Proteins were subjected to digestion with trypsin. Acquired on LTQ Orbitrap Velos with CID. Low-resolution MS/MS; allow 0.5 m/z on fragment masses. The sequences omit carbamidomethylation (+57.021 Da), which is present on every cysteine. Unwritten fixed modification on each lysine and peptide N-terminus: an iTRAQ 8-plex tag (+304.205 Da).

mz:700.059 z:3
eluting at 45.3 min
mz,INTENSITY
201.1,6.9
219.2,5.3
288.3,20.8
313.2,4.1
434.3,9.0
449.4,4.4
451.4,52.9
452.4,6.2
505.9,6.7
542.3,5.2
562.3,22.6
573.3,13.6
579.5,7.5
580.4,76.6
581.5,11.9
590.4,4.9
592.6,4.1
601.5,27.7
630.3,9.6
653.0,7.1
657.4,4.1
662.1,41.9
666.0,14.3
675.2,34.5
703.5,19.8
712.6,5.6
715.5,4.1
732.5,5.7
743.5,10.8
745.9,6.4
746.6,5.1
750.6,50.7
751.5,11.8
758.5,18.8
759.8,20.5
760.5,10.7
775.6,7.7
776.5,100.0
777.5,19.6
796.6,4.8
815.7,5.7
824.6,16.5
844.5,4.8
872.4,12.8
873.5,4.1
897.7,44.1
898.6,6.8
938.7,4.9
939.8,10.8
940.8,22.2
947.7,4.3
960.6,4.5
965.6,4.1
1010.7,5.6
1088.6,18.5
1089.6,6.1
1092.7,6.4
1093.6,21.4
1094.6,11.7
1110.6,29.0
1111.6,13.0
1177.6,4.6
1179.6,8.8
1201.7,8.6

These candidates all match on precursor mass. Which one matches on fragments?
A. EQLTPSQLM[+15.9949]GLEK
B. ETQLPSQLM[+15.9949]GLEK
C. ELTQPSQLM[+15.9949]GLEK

It is A, EQLTPSQLM[+15.9949]GLEK.

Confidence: almost certain, 99%
Annotated peaks: 434.3: b1 | 449.4: y5(2+) | 451.4: y1 | 452.4: y1 isotope | 505.9: y6(2+) | 562.3: b2 | 580.4: y2 | 581.5: y2 isotope | 592.6: b8-H2O(2+) | 601.5: b8(2+) | 653.0: y9-H2O(2+) | 657.4: b3-H2O | 662.1: y9(2+) | 666.0: b9-H2O(2+) | 675.2: b9(2+) | 703.5: b10(2+) or y10-H2O(2+) | 712.6: y10(2+) | 732.5: y4-H2O | 750.6: y4 | 751.5: y4 isotope | 758.5: b4-H2O | 759.8: b11(2+) or y11-H2O(2+) | 776.5: b4 | 777.5: b4 isotope | 824.6: b12(2+) | 897.7: y5 | 898.6: y5 isotope | 960.6: b6 | 1010.7: y6 | 1088.6: b7 | 1089.6: b7 isotope | 1201.7: b8